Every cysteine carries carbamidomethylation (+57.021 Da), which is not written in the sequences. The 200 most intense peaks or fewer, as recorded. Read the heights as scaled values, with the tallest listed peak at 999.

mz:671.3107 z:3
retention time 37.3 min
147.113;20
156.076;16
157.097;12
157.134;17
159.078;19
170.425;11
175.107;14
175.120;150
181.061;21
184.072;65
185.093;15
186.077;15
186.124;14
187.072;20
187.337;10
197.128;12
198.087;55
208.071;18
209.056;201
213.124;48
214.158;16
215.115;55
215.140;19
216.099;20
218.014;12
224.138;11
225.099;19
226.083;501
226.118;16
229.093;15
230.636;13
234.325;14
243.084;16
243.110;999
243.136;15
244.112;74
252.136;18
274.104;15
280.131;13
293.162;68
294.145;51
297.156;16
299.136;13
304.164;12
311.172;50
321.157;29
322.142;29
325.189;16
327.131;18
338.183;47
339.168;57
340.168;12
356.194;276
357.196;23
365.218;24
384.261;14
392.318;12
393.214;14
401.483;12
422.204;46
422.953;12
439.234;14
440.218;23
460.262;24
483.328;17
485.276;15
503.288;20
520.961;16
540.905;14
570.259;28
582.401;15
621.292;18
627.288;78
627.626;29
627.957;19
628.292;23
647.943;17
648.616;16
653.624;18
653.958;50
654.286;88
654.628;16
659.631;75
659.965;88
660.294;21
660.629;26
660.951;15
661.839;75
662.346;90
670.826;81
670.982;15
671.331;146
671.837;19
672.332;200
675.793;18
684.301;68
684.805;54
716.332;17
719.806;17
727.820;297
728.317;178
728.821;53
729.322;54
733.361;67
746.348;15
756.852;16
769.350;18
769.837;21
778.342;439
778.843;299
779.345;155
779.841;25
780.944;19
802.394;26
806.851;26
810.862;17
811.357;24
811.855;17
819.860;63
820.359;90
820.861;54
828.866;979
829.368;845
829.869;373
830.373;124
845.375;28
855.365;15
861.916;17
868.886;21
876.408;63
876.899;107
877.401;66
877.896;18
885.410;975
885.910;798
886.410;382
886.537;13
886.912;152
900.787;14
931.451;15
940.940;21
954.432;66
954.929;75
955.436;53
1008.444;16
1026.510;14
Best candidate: NQLTTSNNNYEGSERER, 99%
Calculated mass: 2010.8991 Da
Explained intensity: 76%
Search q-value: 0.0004
Protein: Uncharacterized protein (NEMVEDRAFT_v1g42342, A7SJS7)
Protein positions: 63-79
Neutral mass: 2010.910 Da
Order not shown by the fragments: N1-Q2, N9-E11, G12-E14
Fragment ions:
- internal EG-CO, 159.078
- y1, 175.120
- internal EG, 187.072
- internal LT-H2O, 197.128
- a2, 215.115
- internal LT, 215.140
- b2-H2O, 225.099
- b2-NH3, 226.083
- internal NN, 229.093
- y3++, 230.636
- b2, 243.110
- b2 isotope, 244.112
- internal EGS, 274.104
- y2, 304.164
- b3-H2O, 338.183
- b3-NH3, 339.168
- b3-NH3 isotope, 340.168
- b3, 356.194
- b3 isotope, 357.196
- b4-H2O, 439.234
- b4-NH3, 440.218
- y3, 460.262
- y9++, 570.259
- y11-NH3++, 675.793
- y11++, 684.301
- y11++ isotope, 684.805
- y6-NH3, 716.332
- y12++, 727.820
- y12++ isotope, 728.317
- y12++ 2nd isotope, 728.821
- y12++ 3rd isotope, 729.322
- y6, 733.361
- y13-NH3++, 769.837
- y13++, 778.342
- y13++ isotope, 778.843
- y13++ 2nd isotope, 779.345
- y13++ 3rd isotope, 779.841
- y14-H2O++, 819.860
- y14-NH3++, 820.359
- y14-NH3++ isotope, 820.861
- y14++, 828.866
- y14++ isotope, 829.368
- y14++ 2nd isotope, 829.869
- y14++ 3rd isotope, 830.373
- y7-NH3, 845.375
- y15-H2O++, 876.408
- y15-NH3++, 876.899
- y15-NH3++ isotope, 877.401
- y15-NH3++ 2nd isotope, 877.896
- y15++, 885.410
- y15++ isotope, 885.910
- y15++ 2nd isotope, 886.410
- y15++ 3rd isotope, 886.912
- y8-NH3, 1008.444

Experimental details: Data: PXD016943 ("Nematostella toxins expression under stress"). The sample analysed here came from Nematostella vectensis. The digestion used trypsin. Data were collected with HCD fragmentation on Q Exactive.